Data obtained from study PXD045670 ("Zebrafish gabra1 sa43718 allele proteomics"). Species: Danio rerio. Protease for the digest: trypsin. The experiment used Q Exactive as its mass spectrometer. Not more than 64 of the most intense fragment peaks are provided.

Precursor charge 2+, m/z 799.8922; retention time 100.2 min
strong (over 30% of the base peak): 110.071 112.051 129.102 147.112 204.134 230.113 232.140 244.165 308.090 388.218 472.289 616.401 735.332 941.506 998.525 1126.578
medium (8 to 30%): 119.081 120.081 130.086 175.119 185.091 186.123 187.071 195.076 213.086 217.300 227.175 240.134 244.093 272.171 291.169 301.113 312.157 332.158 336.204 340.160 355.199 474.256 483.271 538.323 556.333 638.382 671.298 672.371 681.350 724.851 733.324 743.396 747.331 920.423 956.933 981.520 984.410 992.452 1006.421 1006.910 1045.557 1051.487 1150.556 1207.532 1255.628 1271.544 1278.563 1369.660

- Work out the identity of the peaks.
  y1-H2O 129.102, y1-NH3 130.086, y1 147.112, y2-H2O 186.123, y2 204.134, b2-NH3 213.086, b2 230.113, y3 291.169, internal NEG 301.113, internal LPSG 355.199, y4 388.218, y7 672.371, y8 743.396, y10 941.506, y11 998.525, y13 1126.578, y14 1255.628, y15 1369.660

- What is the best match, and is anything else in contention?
  TQNEGAGPTAGNLPSGK [0.99]

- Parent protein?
  Zinc finger protein 609a (znf609a, F1QRV8), residues 116 to 132.

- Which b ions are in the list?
  b2.